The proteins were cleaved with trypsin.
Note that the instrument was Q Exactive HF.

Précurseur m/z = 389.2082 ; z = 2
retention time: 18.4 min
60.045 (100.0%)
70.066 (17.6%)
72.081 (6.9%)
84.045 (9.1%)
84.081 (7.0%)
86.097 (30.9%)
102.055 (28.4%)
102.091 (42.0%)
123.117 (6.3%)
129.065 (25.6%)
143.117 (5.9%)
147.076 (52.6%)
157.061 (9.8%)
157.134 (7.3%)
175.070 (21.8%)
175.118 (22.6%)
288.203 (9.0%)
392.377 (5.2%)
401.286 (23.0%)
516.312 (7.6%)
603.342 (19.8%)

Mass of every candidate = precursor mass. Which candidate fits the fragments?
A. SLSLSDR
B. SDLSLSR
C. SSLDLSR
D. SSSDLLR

D fits best. How many b and y ions does each candidate match? 1 for A, 1 for B, 3 for C and 6 for D.

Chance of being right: 99%
Annotated peaks:
175.12: y1 +R
288.20: y2 +L
401.29: y3 +L
516.31: y4 +D
603.34: y5 +S
175.07: b2 +SS
157.06: b2-H2O
60.05: a1
147.08: a2
86.10: imm(L/I)